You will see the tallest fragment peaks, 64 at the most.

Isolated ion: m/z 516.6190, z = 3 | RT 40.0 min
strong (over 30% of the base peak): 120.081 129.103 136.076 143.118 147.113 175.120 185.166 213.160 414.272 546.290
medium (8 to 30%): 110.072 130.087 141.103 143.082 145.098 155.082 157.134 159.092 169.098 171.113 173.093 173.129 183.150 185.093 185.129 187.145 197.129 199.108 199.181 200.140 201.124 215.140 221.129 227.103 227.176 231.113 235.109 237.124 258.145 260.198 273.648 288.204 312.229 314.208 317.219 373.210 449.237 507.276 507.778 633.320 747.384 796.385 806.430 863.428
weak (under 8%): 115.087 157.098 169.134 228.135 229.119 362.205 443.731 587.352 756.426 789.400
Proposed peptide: LVVITPEYSPSSQK
Reliability: secure
Alternatives: nothing close
Formula: C70H114N16O23; Calculated mass: 1546.8243 Da; Share of listed intensity explained: 40%; Backbone bonds with an ion: 8 of 13; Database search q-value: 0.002; Neutral mass: 1546.835 Da; Order not shown by the fragments: L1-V2, I4-E7, S12-Q13
Peaks accounted for: y1 = 147.113 | y3 = 362.205 | y4 = 449.237 | y5 = 546.290 | y5²⁺ = 273.648 | y6 = 633.320 | y7 = 796.385 | b2 = 213.160 | b3 = 312.229 | y1-H2O = 129.103 | y1-NH3 = 130.087 | y2-NH3 = 258.145 | y3-NH3²⁺ = 173.093 | a2 = 185.166 | int(VIT) = 314.208 | Imm-Y = 136.076

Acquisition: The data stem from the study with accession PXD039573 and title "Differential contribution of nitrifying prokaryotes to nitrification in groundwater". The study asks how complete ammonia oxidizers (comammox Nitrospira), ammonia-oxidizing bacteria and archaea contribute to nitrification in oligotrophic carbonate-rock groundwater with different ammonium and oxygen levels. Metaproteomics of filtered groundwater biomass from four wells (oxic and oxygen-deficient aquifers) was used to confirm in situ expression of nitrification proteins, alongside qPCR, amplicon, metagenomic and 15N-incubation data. Recorded for this sample: material: groundwater filter biomass (0.2 µm); setting: karstic carbonate rock aquifer groundwater; extract: phenol-chloroform protein extract, in-gel tryptic digest. Protease for the digest: trypsin. The mass spectrometer used was Q Exactive HF, with HCD as the fragmentation method.